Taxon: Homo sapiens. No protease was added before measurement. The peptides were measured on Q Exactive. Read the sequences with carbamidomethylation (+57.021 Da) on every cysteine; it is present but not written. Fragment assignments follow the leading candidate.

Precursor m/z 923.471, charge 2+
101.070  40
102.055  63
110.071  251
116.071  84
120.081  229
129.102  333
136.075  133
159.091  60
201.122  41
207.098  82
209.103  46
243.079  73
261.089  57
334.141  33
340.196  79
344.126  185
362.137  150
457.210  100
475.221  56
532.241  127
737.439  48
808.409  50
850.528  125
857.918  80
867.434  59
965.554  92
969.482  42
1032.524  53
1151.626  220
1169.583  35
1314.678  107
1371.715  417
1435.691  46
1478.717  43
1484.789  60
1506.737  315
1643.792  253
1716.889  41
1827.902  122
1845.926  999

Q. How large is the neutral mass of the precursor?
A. A neutral mass of 1844.927 Da follows from (m/z − 1.00728) × 2.

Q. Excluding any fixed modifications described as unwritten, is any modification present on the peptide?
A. Yes, the peptide bears acetylation on the N-terminus.

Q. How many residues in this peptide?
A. It contains 16 residues.

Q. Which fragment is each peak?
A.
340.196  y3
737.439  y7
850.528  y8
965.554  y9
1151.626  y10
1371.715  y12
1484.789  y13
1716.889  y15
261.089  b2
362.137  b3
475.221  b4
532.241  b5
1435.691  b12
1506.737  b13
1643.792  b14
857.918  b15++
243.079  b2-H2O
344.126  b3-H2O
457.210  b4-H2O
102.055  a1
334.141  a3
1845.926  precursor
209.103  int(AH)
110.071  immonium H
136.075  immonium Y
159.091  immonium W

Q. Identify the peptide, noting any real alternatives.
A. (ac)-SMTLGYWDIRGLAHAI
Match confidence: 0.99

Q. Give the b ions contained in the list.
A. b2, b3, b4, b5, b12, b13, b14 and b15.

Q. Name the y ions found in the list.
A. y3, y7, y8, y9, y10, y12, y13 and y15.

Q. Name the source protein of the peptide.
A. Glutathione S-transferase Mu 4 (GSTM4, Q03013), residues 2 to 17.